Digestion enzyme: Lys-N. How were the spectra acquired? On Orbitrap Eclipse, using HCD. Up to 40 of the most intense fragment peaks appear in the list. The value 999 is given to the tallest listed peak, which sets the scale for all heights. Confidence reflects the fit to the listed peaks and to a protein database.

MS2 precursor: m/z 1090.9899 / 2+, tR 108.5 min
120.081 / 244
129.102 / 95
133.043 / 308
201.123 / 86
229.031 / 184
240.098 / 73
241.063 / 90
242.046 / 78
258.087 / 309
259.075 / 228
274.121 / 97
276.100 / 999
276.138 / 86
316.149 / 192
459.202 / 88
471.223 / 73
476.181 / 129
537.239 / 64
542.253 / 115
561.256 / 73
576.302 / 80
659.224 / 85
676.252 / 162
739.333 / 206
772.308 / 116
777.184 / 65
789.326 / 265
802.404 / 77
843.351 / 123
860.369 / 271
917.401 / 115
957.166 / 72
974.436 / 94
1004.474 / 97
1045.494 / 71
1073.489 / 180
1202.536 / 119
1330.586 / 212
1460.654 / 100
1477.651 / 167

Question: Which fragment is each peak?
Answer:
276.100,y2+
459.202,b4+
676.252,b6+
789.326,b7+
860.369,b8+
917.401,b9+
974.436,b10+
1073.489,b11+
1202.536,b12+
1330.586,b13+
1477.651,b14+
659.224,b6-NH3+
772.308,b7-NH3+
843.351,b8-NH3+
1460.654,b14-NH3+
1045.494,a11+
201.123,IS internal
274.121,IC(cam) internal
316.149,ISD internal
476.181,SDIC(cam) internal
120.081,imm. F
133.043,imm. C(cam)

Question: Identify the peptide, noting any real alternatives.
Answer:
* ALNC(cam)C(cam)GLAGGVEQFISDIC(cam)P | 0.99

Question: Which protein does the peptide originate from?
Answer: CD9 antigen (CD9, P21926), residues 149 to 168.

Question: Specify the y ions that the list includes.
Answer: y2.

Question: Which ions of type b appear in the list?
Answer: b4, b6, b7, b8, b9, b10, b11, b12, b13 and b14.